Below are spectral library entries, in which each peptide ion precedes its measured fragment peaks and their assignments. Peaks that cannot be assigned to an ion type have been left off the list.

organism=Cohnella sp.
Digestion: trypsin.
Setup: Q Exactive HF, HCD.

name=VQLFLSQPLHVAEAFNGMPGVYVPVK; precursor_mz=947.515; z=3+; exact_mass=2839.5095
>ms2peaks
[120.081]=14 imm F
[147.113]=13 y1
[197.129]=10 int(VP)
[211.108]=17 b2-NH3
[228.135]=100 b2
[242.151]=8 int(QL)
[254.151]=9 int(PGV)
[261.160]=11 int(LF)
[341.219]=42 b3
[343.235]=81 y3
[389.217]=7 int(QLF)
[417.215]=14 int(PGVY)
[429.760]=19 y8++
[442.303]=11 y4
[488.292]=18 b4
[516.282]=18 int(PGVYV)
[605.368]=7 y5
[767.425]=7 b14++
[858.510]=95 y8
[926.486]=11 b17++
[1013.032]=10 y19++
[1046.585]=18 y10
[1160.606]=21 y11
[1177.117]=12 y22++
[1250.666]=16 y23++
[1307.196]=11 y24++
[1307.704]=39 y12
[1378.710]=7 y13
Confidence: almost certain

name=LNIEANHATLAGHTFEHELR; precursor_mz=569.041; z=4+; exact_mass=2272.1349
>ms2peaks
[110.072]=53 imm H
[120.081]=34 imm F
[175.120]=20 y1
[187.144]=22 int(TL-CO)
[200.140]=53 a2
[211.108]=26 b2-NH3
[215.139]=29 int(TL)
[228.135]=100 b2
[288.204]=36 y2
[554.297]=23 y4
[601.971]=33 y16+++
[644.983]=37 y17+++
[645.316]=57 y17+++ M+1
[682.676]=56 y18+++
[720.690]=22 y19+++
[741.382]=21 y13++
[830.416]=34 y6
[931.473]=41 y7
[966.970]=26 y17++
Confidence: almost certain